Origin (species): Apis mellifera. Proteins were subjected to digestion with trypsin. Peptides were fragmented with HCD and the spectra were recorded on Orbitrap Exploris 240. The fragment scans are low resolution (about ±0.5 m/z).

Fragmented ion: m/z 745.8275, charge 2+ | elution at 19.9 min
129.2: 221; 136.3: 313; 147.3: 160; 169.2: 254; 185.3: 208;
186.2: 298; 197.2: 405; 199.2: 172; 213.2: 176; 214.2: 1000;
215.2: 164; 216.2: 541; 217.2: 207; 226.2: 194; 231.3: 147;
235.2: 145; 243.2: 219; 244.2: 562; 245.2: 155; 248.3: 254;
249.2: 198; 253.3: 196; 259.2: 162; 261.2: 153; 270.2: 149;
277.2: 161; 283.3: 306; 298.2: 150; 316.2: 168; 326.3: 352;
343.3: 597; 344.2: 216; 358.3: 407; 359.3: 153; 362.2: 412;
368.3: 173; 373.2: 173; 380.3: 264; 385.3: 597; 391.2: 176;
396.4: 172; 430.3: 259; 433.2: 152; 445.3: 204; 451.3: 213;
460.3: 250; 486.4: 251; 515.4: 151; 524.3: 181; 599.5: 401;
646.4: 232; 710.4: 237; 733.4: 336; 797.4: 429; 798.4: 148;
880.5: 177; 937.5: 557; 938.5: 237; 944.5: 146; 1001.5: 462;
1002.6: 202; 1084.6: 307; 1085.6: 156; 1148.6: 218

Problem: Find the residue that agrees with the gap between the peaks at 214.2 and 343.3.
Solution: That is a gap of 129.1, so it matches glutamate (E) (residue mass 129.0).

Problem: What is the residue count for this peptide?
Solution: Residue count: 13.

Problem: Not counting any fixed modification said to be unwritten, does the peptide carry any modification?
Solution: Yep: oxidation on M10.

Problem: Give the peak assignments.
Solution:
y1	147.3
y2	248.3
y4	524.3
y6	710.4
y7	797.4
y8	944.5
y9	1001.5
y10	1148.6
b2	214.2
b3	343.3
y1-H2O	129.2
y2-NH3	231.3
b2-NH3	197.2
b3-NH3	326.3
a2	186.2
y7 M+1	798.4
y9 M+1	1002.6

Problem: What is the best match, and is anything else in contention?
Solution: VNEFGFSGEM[+15.9949]ETK
Assignment confidence: 0.99

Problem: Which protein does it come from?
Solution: Cleft lip and palate transmembrane protein 1 homolog (LOC727027, A0A7M7G0C7), residues 623 to 635.